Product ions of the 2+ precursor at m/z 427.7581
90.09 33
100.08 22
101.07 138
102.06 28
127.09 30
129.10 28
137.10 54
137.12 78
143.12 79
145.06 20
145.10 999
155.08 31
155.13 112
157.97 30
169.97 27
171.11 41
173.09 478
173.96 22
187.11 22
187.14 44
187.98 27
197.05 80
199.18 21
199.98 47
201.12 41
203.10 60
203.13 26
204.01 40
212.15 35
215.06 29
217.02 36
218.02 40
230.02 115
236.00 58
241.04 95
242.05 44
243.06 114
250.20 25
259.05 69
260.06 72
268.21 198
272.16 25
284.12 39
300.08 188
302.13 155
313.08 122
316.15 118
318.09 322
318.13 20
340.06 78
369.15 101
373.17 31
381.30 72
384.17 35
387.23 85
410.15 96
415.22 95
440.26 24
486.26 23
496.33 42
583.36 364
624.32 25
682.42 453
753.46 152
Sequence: TAVSDILK(+8) (99%)
Molecular formula: C31[13C]6H67N7[15N]2O13
Intensity explained: 58%
Bonds covered: 7 of 7
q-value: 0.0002
From protein: BRCA2-interacting transcriptional repressor EMSY (EMSY, Q7Z589)
Residues: 1144-1151
Precursor neutral mass: 853.502 Da
Assignments: 155.13 (y1), 268.21 (y2), 381.30 (y3), 496.33 (y4), 583.36 (y5), 682.42 (y6), 753.46 (y7), 173.09 (b2), 272.16 (b3), 137.12 (y1-H2O), 250.20 (y2-H2O), 155.08 (b2-H2O), 145.10 (a2), 143.12 (int(AV-CO)), 171.11 (int(AV)), 187.11 (int(VS)), 284.12 (int(VSD-H2O)), 302.13 (int(VSD)), 316.15 (int(SDI)), 373.17 (int(AVSD)), 415.22 (int(VSDI))

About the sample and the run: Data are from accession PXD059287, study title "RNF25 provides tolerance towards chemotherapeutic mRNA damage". Biological source: Homo sapiens. Recorded for this sample: strain: HAP1; material: cells; dose: 5 µM; time: 4 hours; extract: diGly (ubiquitin remnant) peptide enrichment. Digestion was done with trypsin. Fragmentation was carried out by HCD, with Q Exactive Plus as the instrument.